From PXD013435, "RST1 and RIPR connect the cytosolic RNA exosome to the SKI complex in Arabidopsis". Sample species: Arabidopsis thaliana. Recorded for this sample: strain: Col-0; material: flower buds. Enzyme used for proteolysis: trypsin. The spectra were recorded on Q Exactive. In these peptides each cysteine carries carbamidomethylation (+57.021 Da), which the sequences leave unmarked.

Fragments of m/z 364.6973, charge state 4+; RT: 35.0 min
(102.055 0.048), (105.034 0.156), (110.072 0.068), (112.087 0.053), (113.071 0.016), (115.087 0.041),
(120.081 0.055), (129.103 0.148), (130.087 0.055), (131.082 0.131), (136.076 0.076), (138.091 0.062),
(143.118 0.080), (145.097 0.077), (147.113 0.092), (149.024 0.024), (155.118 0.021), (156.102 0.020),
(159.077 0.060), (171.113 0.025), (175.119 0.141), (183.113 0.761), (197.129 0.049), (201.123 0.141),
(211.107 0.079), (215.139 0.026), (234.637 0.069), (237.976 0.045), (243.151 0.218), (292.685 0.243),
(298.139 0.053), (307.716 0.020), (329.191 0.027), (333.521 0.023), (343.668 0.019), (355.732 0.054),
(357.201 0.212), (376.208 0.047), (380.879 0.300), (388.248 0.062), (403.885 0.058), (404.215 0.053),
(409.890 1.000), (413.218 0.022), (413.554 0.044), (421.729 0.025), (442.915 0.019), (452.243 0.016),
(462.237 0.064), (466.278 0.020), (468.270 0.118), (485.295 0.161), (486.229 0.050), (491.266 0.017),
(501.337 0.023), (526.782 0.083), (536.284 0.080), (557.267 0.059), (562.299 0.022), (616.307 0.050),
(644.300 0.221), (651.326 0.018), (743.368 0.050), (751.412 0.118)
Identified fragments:
a(1)+: 102.055
immonium R-NH3: 112.087
y(3)+++: 130.087
int. SA-CO: 131.082
int. SA: 159.077
y(1)+: 175.119
int. VP: 197.129
a(2)+: 201.123
b(2)-H2O+: 211.107
y(4)-NH3++: 234.637
y(4)++: 243.151
y(5)++: 292.685
b(3)-H2O+: 298.139
y(8)+++: 333.521
y(10)+++: 380.879
y(11)+++: 409.890
y(7)-NH3++: 413.218
y(7)++: 421.729
y(12)+++: 442.915
y(4)-NH3+: 468.270
y(4)+: 485.295
int. AREE: 486.229
y(8)-NH3++: 491.266
y(9)-NH3++: 526.782
y(10)-NH3++: 562.299
b(7)+: 743.368
Peptide call: EVSAAREEVPGRR
Reliability: 0.99
Modified residues: none
Calculated monoisotopic mass: 1454.7590 Da
Backbone bonds with an ion: 10 of 12
Residues the ladder does not order: G11-R12